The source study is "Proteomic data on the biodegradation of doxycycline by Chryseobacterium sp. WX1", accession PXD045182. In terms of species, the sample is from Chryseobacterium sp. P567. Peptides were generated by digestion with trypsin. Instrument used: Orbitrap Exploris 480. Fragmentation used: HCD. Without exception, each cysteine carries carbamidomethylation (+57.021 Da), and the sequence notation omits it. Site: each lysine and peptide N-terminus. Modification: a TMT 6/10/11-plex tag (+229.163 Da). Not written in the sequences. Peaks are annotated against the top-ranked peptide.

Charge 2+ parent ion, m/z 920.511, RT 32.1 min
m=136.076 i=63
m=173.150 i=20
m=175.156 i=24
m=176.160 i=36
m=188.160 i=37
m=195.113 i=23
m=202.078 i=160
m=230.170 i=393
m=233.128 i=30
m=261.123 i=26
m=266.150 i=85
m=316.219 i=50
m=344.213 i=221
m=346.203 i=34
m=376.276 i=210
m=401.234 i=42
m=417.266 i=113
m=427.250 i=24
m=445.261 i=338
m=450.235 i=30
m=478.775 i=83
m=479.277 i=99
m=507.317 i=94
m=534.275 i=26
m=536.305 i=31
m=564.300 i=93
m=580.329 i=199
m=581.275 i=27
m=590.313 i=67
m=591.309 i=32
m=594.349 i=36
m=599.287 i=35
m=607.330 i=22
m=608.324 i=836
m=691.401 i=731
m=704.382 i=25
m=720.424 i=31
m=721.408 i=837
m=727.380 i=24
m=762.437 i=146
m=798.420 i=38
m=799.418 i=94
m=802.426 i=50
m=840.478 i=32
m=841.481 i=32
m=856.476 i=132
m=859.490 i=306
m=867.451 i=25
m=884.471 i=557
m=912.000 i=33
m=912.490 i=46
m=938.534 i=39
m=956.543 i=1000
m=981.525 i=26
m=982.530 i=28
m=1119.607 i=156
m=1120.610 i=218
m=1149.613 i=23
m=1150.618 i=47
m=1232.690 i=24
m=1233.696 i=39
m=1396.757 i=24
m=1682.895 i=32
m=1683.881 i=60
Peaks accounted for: 376.276 -> y1 +K; 507.317 -> y2 +M; 594.349 -> y3 +S; 691.401 -> y4 +P; 762.437 -> y5 +A; 859.490 -> y6 +P; 956.543 -> y7 +P; 478.775 -> y7++; 1119.607 -> y8 +Y; 1232.690 -> y9 +I; 344.213 -> b1 +N; 445.261 -> b2 +T; 608.324 -> b3 +Y; 721.408 -> b4 +I; 884.471 -> b5 +Y; 981.525 -> b6 +P; 1149.613 -> b8 +PA; 841.481 -> y6-H2O; 938.534 -> y7-H2O; 427.250 -> b2-H2O; 590.313 -> b3-H2O; 704.382 -> b4-NH3; 867.451 -> b5-NH3; 316.219 -> a1; 417.266 -> a2; 580.329 -> a3; 856.476 -> a5; 912.000 -> precursor-NH3++; 195.113 -> internal PP; 233.128 -> internal YP-CO; 261.123 -> internal YP; 266.150 -> internal PPA; 450.235 -> internal PPAPS; 581.275 -> internal PPAPSM; 136.076 -> Imm-Y; 230.170 -> whole tag; 479.277 -> y7++ isotope; 982.530 -> b6 isotope; 1120.610 -> y8 isotope
Best candidate: NTYIYPPAPSMK
How sure: 99%
Modifications: only the fixed ones; Calculated monoisotopic mass: 1839.0006 Da; Residues the ladder does not order: none